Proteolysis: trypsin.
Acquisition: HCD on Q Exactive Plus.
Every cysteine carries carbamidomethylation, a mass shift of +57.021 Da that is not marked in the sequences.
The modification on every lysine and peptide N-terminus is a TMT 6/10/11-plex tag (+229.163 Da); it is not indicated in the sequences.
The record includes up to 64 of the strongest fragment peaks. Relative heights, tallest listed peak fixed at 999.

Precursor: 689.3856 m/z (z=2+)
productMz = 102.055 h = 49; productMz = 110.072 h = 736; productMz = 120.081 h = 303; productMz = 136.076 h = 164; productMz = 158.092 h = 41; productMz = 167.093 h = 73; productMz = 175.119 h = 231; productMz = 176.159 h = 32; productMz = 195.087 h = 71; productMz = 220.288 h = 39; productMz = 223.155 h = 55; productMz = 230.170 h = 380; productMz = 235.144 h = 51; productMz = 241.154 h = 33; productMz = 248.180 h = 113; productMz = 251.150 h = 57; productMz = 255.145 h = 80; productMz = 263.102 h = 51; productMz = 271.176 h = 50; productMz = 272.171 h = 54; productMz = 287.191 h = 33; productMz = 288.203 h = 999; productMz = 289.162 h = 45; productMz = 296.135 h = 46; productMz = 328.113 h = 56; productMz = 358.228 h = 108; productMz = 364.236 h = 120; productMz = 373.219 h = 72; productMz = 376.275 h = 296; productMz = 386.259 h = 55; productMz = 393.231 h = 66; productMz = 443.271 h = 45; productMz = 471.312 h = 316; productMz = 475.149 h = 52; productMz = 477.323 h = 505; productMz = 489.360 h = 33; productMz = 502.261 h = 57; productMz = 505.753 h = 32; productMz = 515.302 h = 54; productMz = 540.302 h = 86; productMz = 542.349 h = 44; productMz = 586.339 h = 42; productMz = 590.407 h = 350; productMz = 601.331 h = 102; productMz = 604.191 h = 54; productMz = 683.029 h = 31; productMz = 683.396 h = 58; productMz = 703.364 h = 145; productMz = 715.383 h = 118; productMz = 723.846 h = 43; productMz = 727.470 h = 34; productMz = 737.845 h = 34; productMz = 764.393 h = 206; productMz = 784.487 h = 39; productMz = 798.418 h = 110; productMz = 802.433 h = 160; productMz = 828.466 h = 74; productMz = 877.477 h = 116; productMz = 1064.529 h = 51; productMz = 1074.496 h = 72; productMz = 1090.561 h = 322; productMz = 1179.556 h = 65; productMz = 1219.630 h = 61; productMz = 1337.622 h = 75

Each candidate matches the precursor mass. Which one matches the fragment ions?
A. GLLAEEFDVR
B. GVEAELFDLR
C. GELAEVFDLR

The answer is B. Matched ions (b and y): 2 for A, 9 for B and 5 for C.

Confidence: confident
Fragment annotation: 102.055 is immonium E, 120.081 is immonium F, 158.092 is y1-NH3, 175.119 is y1, 230.170 is cleaved tag, 271.176 is y2-NH3, 287.191 is b1, 288.203 is y2, 386.259 is b2, 515.302 is b3, 586.339 is b4, 715.383 is b5, 828.466 is b6, 1090.561 is b8
Further peaks fit a co-eluting peptide: YFYVFDDTGHLTK (3+, m/z 688.70): 376.275 is y1, 477.323 is y2, 540.302 is b2, 590.407 is y3, 703.364 is b3, 727.470 is y4, 784.487 is y5, 802.433 is b4, 1064.529 is b6, 1179.556 is b7, 1337.622 is b9